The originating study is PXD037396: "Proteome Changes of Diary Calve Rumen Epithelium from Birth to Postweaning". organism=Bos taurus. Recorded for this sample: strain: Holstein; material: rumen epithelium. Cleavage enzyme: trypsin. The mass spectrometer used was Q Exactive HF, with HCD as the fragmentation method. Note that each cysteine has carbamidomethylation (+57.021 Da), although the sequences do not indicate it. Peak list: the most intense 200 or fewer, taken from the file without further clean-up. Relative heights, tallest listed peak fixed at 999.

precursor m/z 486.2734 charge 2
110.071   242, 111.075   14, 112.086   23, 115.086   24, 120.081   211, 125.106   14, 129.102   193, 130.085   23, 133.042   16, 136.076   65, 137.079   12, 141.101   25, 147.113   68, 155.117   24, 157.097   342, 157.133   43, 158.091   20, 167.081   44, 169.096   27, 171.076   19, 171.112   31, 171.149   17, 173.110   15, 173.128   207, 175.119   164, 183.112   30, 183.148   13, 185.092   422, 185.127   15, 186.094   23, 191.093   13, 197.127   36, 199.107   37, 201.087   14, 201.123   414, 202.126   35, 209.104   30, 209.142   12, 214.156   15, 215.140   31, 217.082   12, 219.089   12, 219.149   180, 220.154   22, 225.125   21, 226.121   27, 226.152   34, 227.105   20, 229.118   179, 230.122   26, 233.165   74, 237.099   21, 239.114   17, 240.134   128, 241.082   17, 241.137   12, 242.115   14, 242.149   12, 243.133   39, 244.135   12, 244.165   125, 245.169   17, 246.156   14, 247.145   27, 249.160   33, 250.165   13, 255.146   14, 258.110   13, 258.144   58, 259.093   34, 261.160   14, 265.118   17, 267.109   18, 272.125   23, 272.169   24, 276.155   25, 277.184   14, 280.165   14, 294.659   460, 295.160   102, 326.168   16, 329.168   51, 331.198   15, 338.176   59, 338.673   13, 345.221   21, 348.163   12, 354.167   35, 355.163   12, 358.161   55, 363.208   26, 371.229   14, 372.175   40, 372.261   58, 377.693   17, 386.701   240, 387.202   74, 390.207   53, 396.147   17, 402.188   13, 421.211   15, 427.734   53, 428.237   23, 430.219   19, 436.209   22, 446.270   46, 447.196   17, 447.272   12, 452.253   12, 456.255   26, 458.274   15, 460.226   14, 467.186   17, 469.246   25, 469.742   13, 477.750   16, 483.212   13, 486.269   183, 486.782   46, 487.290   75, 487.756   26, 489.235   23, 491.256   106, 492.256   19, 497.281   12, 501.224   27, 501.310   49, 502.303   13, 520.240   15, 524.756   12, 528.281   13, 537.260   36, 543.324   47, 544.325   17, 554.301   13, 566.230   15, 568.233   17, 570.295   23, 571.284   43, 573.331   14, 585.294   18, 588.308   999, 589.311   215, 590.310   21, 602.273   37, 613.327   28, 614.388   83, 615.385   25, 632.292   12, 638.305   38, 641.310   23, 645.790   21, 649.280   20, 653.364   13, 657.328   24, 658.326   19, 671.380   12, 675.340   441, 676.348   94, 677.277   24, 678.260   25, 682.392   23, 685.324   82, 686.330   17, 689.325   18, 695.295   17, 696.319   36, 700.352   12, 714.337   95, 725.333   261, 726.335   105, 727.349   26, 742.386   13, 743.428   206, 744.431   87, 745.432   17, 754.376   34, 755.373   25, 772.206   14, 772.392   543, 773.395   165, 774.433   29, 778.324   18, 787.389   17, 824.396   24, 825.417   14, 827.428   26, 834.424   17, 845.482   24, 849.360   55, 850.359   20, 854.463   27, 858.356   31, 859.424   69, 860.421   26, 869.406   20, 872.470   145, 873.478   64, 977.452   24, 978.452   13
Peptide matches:
* VEELEKPK - confident
Molecular formula: C43H74N10O15; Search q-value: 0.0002; Organism: Bos taurus; Stretches of unproven order: L4-E5
Matched peaks:
147.113	y1 +K
244.165	y2 +P
372.261	y3 +K
614.388	y5 +LE
743.428	y6 +E
872.470	y7 +E
229.118	b2 +VE
358.161	b3 +E
129.102	y1-H2O
130.085	y1-NH3
242.149	y4-H2O++
854.463	y7-H2O
427.734	y7-H2O++
201.123	a2
202.126	a2 13C
230.122	b2 13C
245.169	y2 13C
428.237	y7-H2O++ 13C
615.385	y5 13C
744.431	y6 13C
745.432	y6 13C2
873.478	y7 13C